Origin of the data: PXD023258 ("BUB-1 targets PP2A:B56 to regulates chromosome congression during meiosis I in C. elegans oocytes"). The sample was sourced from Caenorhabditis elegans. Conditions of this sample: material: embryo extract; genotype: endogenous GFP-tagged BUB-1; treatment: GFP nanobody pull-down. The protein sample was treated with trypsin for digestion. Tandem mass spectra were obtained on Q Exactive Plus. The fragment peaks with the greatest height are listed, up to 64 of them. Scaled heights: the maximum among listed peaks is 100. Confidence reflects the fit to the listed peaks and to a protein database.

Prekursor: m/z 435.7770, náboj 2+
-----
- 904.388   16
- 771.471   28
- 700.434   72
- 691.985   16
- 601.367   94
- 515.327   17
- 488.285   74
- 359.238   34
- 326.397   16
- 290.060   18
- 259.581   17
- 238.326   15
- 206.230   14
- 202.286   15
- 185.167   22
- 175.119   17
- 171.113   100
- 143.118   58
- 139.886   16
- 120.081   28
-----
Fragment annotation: 171.113 b2, 601.367 y5, 488.285 y4, 700.434 y6, 143.118 a2, 359.238 y3, 771.471 y7, 175.119 y1
Likeliest peptide: VAVIELAR (prob. 0.99)
Modifications: none | Molecular formula: C39H71N11O11 | Monoisotopic mass: 869.5335 Da | Explained intensity: 69% | Bonds covered: 6 of 7 | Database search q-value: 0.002 | Protein: Myosin motor domain-containing protein (hum-4, Q20456) | Residues: 1855-1862 | Species: Caenorhabditis elegans | Neutral mass: 869.539 Da